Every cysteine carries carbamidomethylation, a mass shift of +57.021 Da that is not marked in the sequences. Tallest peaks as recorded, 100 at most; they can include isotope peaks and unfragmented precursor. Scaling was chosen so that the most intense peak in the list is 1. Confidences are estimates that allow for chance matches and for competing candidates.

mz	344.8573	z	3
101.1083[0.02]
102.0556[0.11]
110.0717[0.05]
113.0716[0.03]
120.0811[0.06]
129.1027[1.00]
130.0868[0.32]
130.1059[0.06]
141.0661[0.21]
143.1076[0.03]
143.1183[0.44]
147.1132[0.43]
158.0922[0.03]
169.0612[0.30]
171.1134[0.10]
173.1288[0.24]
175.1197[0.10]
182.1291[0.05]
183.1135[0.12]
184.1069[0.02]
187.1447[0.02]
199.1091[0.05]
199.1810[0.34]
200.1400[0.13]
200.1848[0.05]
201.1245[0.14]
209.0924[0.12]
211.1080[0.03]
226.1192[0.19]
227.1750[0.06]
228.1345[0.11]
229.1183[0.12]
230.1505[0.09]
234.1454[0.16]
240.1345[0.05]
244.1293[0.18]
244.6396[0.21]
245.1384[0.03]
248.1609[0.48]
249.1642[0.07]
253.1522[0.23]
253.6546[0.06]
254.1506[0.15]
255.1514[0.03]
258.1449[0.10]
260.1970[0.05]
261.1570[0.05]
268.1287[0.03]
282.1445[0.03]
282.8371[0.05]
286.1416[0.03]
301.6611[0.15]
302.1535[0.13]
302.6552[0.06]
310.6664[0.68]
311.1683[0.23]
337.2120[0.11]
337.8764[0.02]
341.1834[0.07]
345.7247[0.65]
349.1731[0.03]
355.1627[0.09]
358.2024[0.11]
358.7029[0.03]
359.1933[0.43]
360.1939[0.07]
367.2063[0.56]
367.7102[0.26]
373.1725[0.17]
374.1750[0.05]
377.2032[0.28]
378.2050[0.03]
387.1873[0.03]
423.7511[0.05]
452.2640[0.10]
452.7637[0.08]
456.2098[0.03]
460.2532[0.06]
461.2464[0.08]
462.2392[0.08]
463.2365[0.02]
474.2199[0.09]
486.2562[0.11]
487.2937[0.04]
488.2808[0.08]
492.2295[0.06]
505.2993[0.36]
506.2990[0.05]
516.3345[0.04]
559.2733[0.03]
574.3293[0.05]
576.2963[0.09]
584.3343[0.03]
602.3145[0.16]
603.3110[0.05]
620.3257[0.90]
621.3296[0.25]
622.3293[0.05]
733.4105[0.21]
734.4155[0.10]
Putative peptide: EGLIDKETK (prob. 0.99)
Modifications: none | Chemical formula: C44H77N11O17 | Monoisotopic mass: 1031.5499 Da | Precursor mass error: +0.2 ppm | Share of listed intensity explained: 75% | Bonds covered: 8 of 8 | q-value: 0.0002
Ion assignments:
101.1083  imm. K
102.0556  a1
129.1027  y1-H2O
130.0868  y1-NH3
130.1059  y1-H2O 13C
143.1183  int(GL-CO)
147.1132  y1
169.0612  b2-H2O
171.1134  int(GL)
199.1810  int(LI-CO)
200.1848  int(LI-CO) 13C
201.1245  int(ID-CO)
227.1750  int(LI)
229.1183  int(ID)
230.1505  y2-H2O
240.1345  int(KE-H2O)
244.1293  int(DK)
244.6396  y4-NH3^2
245.1384  y4-NH3^2 13C
248.1609  y2
249.1642  y2 13C
253.1522  y4^2
253.6546  y4^2 13C
258.1449  int(KE)
282.1445  b3-H2O
282.8371  y7^3
301.6611  y5-H2O^2
302.1535  y5-NH3^2
302.6552  y5-NH3^2 13C
310.6664  y5^2
311.1683  y5^2 13C
355.1627  int(DKE-H2O)
358.2024  y6-H2O^2
358.7029  y6-H2O^2 13C
359.1933  y3-H2O
360.1939  y3-H2O 13C
367.2063  y6^2
367.7102  y6^2 13C
373.1725  int(DKE)
374.1750  int(DKE) 13C
377.2032  y3
378.2050  y3 13C
423.7511  y7^2
452.2640  y8^2
452.7637  y8^2 13C
474.2199  int(DKET)
486.2562  int(IDKE)
487.2937  y4-H2O
505.2993  y4
506.2990  y4 13C
602.3145  y5-H2O
620.3257  y5
621.3296  y5 13C
622.3293  y5 13C2
733.4105  y6
734.4155  y6 13C

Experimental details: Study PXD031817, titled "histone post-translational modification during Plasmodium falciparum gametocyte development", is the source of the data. Sample: Plasmodium falciparum 3D7. Experimental condition: strain: 3D7; material: gametocytes; extract: acid-extracted histones, in-gel digest. Proteins were subjected to digestion with trypsin. Spectra from Q Exactive Plus.